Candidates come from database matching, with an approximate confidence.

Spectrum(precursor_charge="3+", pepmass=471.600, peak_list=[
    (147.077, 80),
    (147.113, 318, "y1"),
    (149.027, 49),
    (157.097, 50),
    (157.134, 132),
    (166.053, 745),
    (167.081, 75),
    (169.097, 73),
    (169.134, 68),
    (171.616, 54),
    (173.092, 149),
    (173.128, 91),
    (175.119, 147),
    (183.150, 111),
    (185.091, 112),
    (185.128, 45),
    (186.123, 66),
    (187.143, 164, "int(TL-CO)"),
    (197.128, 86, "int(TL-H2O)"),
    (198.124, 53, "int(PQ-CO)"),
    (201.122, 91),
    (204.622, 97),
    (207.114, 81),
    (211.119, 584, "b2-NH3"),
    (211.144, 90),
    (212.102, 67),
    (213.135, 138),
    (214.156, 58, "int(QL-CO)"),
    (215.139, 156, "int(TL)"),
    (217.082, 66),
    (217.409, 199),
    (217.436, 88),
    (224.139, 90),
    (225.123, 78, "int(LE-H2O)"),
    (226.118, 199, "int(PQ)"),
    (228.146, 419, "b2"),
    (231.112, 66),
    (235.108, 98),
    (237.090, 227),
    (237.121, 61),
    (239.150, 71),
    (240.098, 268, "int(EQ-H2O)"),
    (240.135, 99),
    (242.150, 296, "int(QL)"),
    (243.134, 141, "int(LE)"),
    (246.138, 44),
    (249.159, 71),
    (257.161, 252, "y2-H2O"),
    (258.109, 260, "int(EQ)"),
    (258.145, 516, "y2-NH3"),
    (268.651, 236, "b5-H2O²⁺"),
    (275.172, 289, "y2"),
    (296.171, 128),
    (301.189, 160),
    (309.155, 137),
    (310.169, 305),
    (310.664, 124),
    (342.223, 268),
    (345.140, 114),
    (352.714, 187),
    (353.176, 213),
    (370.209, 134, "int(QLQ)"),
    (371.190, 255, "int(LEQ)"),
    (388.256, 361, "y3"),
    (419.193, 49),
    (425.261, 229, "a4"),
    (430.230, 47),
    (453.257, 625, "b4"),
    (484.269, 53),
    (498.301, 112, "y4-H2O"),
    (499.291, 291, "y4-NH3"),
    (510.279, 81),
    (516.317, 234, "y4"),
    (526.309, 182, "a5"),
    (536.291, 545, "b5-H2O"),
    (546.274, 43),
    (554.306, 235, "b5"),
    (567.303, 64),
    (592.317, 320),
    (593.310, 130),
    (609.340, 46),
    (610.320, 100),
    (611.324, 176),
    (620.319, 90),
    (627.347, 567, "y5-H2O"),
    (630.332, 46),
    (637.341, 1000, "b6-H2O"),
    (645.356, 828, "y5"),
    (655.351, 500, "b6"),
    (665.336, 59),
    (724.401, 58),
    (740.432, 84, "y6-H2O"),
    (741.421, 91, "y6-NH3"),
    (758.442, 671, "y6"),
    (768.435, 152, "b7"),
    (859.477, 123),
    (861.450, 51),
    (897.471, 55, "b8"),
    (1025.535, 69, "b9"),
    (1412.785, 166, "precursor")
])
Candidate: ARPQTTLEQLQK, near certain, 99%
PTMs: none; Molecular formula: C60H105N19O20; Calculated mass: 1411.7783 Da; Share of listed intensity explained: 63%; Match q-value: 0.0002; From protein: 3-ketoacyl-CoA thiolase, mitochondrial (ACAA2, P42765); Protein positions: 223-234; Measured neutral mass: 1411.778 Da; Cleavage: one end was not made by the enzyme; Residues whose order the peaks leave open: A1-R2, P3-Q4

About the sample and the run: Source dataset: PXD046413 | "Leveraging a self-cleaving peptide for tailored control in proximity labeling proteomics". The biological source of the sample is Homo sapiens. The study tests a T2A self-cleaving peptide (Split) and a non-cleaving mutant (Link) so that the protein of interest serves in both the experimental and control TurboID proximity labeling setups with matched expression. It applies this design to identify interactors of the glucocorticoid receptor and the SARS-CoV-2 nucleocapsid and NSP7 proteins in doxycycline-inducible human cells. Conditions of this sample: material: cells; extract: streptavidin pull-down of biotinylated proteins. Proteins were subjected to digestion with trypsin. MS instrument: Q Exactive HF. Where isotope peaks gave a fragment's charge, it was converted to its singly charged m/z.